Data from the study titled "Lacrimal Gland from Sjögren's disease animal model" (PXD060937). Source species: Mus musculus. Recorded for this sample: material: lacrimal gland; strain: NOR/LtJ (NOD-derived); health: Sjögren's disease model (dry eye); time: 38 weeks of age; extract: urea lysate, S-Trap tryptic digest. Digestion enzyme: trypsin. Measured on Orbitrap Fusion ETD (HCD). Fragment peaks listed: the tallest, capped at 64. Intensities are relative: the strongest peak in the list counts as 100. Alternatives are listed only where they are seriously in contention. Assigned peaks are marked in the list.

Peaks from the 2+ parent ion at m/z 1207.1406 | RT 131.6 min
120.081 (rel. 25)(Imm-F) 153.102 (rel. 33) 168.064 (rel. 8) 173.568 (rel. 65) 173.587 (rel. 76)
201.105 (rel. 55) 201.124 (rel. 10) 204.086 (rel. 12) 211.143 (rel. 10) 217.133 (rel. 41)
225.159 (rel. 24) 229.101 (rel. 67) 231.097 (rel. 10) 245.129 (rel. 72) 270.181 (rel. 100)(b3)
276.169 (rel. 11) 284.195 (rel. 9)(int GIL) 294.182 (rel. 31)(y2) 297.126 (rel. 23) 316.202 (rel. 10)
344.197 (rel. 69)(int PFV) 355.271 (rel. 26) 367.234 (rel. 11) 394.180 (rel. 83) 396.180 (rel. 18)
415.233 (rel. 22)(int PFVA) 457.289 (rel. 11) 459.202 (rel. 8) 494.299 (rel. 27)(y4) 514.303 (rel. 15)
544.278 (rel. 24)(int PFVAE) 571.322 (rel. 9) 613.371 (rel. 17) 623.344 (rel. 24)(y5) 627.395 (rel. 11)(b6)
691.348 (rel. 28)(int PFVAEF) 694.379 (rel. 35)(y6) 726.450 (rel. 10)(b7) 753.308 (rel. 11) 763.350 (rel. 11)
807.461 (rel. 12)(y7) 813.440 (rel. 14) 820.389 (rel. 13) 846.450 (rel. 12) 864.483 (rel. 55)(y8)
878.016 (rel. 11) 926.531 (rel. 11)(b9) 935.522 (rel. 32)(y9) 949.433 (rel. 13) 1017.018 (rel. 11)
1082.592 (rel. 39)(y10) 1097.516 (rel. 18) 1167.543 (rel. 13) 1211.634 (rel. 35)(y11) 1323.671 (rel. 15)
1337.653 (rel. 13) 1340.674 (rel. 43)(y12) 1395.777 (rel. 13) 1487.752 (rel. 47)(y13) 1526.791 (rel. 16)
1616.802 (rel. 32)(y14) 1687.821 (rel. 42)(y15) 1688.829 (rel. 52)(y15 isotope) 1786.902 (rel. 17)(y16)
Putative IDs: {"VGILPFVAEFEEFAGLAESIFK": 0.99}
Modifications: none | Formula: C117H173N23O32 | Theoretical neutral mass: 2412.2617 Da | Mass error: +2.0 ppm | Backbone bonds with an ion: 15 of 21 | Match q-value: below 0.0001